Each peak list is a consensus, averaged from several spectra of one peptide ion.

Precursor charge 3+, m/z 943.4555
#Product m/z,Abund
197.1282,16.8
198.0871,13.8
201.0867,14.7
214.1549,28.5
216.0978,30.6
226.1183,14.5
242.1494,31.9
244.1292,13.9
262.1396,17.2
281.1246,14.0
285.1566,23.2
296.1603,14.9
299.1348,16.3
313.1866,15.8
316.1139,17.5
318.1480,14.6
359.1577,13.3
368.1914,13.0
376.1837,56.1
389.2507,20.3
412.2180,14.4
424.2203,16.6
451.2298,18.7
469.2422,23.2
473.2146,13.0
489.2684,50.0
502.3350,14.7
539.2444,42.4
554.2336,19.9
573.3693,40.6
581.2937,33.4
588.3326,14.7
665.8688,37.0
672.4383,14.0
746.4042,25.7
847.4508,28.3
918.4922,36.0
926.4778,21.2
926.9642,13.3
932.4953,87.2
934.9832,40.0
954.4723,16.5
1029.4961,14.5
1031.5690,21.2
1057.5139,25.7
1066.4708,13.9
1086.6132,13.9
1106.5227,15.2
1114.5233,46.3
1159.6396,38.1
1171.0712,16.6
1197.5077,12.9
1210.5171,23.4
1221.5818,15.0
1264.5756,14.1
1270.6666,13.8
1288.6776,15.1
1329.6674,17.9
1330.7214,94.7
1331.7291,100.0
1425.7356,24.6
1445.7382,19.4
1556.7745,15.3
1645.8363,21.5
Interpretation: AVNTTLN[Deamidated]GGEQWMHEGAIATGTVINDK
Chance of being right: 0.80
Runners-up: AVN[Deamidated]TTLNGGEQWMHEGAIATGTVINDK [0.20]
Localization is not certain.
Organism: Escherichia coli
Matched peaks (top candidate): 242.1494 is internal-GAI, 244.1292 is y2-H2O, 262.1396 is y2, 285.1566 is b3, 313.1866 is internal-GAIA, 359.1577 is y3-NH3, 368.1914 is b4-H2O, 376.1837 is y3, 451.2298 is y9-NH3++, 469.2422 is b5-H2O, 489.2684 is y4, 588.3326 is y5, 746.4042 is y7, 847.4508 is y8, 918.4922 is y9, 926.9642 is y17-H2O++, 1031.5690 is y10, 1057.5139 is y20++, 1106.5227 is y21-NH3++, 1159.6396 is y12, 1270.6666 is y13-H2O, 1288.6776 is y13, 1425.7356 is y14, 1556.7745 is y15

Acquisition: The biological source of the sample is Escherichia coli. The fragments were produced by HCD.